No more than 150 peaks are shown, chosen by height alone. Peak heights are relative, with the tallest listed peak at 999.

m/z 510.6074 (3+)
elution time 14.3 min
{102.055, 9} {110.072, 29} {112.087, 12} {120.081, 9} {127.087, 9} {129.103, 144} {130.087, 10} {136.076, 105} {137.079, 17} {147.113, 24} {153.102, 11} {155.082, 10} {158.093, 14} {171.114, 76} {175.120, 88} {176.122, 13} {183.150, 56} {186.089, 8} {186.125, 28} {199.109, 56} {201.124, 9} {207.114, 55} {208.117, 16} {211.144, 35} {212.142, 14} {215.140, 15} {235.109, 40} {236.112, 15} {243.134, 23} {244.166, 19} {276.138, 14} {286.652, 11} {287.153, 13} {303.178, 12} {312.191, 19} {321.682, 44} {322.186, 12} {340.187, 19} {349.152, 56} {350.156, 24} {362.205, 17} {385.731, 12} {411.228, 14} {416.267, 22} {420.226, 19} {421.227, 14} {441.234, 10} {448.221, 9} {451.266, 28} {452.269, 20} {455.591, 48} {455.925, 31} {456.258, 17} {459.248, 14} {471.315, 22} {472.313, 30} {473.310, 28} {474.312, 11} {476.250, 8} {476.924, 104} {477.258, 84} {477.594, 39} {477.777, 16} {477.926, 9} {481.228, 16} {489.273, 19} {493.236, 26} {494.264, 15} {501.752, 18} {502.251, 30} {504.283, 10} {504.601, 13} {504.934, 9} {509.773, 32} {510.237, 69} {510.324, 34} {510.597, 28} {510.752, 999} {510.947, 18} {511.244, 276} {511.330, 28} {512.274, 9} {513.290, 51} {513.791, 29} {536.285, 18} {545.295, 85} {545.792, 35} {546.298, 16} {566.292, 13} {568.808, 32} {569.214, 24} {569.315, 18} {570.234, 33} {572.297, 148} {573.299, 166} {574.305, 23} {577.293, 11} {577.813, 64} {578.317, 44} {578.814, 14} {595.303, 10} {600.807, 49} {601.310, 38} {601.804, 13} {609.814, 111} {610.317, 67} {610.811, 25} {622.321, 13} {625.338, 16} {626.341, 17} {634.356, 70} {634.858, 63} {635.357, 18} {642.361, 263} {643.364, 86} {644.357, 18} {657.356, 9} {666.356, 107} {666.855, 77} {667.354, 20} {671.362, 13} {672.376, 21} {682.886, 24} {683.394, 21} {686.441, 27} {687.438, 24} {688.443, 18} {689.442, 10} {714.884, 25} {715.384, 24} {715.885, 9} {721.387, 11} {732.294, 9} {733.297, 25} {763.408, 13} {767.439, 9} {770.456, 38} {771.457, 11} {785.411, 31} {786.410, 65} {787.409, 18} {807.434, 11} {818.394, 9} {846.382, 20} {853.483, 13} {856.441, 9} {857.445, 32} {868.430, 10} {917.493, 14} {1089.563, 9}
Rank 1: TPLEATM[+15.9949]KPELQR
Est. probability: 99%
Modified residues: oxidation on M7 | Chemical formula: C65H112N18O22S | Calculated mass: 1528.7919 Da | Error: +5.5 ppm | Explained intensity: 38% | Cleavages seen: 11 of 12 | Source protein: histidine kinase (DVU_0013, Q72G47) | Position in protein: 298-310 | Protein's organism: Nitratidesulfovibrio vulgaris | Neutral mass: 1528.800 Da | Stretches of unproven order: P9-E10
Interpreted peaks: y1 +R at 175.120, y2 +Q at 303.178, y3 +L at 416.267, y5 +PE at 642.361, y5^2+ at 321.682, y6 +K at 770.456, y6^2+ at 385.731, y7 +M[+15.9949] at 917.493, y7^2+ at 459.248, y9 +AT at 1089.563, y9^2+ at 545.295, y10^2+ +E at 609.814, y11^2+ +L at 666.356, y12^2+ +P at 714.884, y12^3+ at 476.924, b2 +TP at 199.109, b3 +L at 312.191, b4 +E at 441.234, b5 +A at 512.274, y1-NH3 at 158.093, y5-NH3 at 625.338, y9-CH4SO^2+ at 513.290, y9-H2O^2+ at 536.285, y10-CH4SO^2+ at 577.813, y10-H2O^2+ at 600.807, y11-CH4SO^2+ at 634.356, y11-H2O^2+ at 657.356, y12-CH4SO^2+ at 682.886, b5-H2O at 494.264, b6-H2O at 595.303, a2 at 171.114, prec-CH4SO^3+ at 489.273, prec-H2O^3+ at 504.601, internal PLE at 340.187, internal PLEA at 411.228, internal ATM[+15.9949]K at 448.221, imm. E at 102.055, imm. R-NH3 at 112.087, y1 isotope at 176.122, y5^2+ isotope at 322.186, y12^3+ isotope at 477.258, y12^3+ 2nd isotope at 477.594, y12^3+ 3rd isotope at 477.926, prec-H2O^3+ isotope at 504.934, y9-CH4SO^2+ isotope at 513.791, y9^2+ isotope at 545.792, y9^2+ 2nd isotope at 546.298, y10-CH4SO^2+ isotope at 578.317, y10-CH4SO^2+ 2nd isotope at 578.814, y10-H2O^2+ isotope at 601.310, y10^2+ isotope at 610.317, y11-CH4SO^2+ isotope at 634.858, y11-CH4SO^2+ 2nd isotope at 635.357, y5 isotope at 643.364, y11^2+ isotope at 666.855, y11^2+ 2nd isotope at 667.354, y12^2+ isotope at 715.384, y12^2+ 2nd isotope at 715.885, y6 isotope at 771.457

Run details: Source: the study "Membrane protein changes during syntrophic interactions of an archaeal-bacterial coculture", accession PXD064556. Organisms in this study: Nitratidesulfovibrio vulgaris str. Hildenborough and Methanococcus maripaludis S2. Experimental condition: material: whole cells; medium: CCMA medium, anaerobic, 37 °C; time: stationary phase. Proteolysis: trypsin. Acquisition: HCD on Orbitrap Exploris 480.